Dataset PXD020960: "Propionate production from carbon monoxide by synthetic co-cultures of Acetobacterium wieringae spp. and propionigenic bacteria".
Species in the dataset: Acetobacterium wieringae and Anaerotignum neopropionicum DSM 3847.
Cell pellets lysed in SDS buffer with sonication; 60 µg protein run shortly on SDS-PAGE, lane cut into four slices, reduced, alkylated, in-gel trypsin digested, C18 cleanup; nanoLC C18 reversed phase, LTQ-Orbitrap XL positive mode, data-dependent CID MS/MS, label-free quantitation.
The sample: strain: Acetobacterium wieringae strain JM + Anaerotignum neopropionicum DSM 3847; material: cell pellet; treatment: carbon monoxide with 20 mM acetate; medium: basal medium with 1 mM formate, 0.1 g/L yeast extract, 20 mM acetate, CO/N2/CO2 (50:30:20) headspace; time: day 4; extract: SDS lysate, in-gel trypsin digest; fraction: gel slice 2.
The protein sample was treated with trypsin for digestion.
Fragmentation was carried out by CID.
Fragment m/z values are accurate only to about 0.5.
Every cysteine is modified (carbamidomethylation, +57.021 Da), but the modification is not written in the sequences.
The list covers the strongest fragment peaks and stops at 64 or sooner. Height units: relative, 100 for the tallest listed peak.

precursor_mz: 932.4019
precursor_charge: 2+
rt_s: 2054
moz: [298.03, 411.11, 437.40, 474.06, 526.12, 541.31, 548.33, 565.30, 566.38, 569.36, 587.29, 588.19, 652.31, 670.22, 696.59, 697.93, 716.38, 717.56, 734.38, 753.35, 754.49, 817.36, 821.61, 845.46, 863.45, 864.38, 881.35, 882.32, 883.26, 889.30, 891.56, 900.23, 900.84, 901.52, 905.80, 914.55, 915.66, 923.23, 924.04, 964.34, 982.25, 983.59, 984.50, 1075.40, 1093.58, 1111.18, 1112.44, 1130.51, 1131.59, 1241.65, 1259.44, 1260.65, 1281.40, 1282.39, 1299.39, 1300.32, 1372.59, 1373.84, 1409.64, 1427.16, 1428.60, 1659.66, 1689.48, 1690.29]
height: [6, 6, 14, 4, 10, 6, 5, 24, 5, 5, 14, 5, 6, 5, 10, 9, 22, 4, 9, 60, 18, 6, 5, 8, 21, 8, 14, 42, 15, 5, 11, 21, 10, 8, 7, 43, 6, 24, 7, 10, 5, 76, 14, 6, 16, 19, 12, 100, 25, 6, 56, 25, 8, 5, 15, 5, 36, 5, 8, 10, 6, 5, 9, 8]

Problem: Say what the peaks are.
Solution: 565.30 -> y4 | 753.35 -> y6 +GM | 882.32 -> y7 +E | 983.59 -> y8 +T | 1130.51 -> y9 +F | 1259.44 -> y10 +E | 1372.59 -> y11 +L | 1659.66 -> y14 +GTE | 734.38 -> b7 | 881.35 -> b8 +F | 982.25 -> b9 +T | 1299.39 -> b12 +EGM | 548.33 -> y4-NH3 | 1112.44 -> y9-H2O | 1241.65 -> y10-H2O | 474.06 -> b5-H2O | 587.29 -> b6-H2O | 716.38 -> b7-H2O | 863.45 -> b8-H2O | 964.34 -> b9-H2O | 1093.58 -> b10-H2O | 1281.40 -> b12-H2O | 1409.64 -> b13-H2O | 923.23 -> precursor-H2O^2+ | 566.38 -> y4 13C | 717.56 -> b7-H2O 13C | 754.49 -> y6 13C | 883.26 -> y7 13C | 984.50 -> y8 13C | 1131.59 -> y9 13C | 1282.39 -> b12-H2O 13C | 1300.32 -> b12 13C

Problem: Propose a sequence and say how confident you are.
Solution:
1. GM[Oxidation]GTELEFTEGMQFDR (confidence 99%)

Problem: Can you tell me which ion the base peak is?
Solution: At m/z 1130.51: y9, corresponding to the last 9 residues (FTEGMQFDR), charge 1+.

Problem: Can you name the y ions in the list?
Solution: y4, y6, y7, y8, y9, y10, y11 and y14.

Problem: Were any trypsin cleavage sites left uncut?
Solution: Missed sites: 0.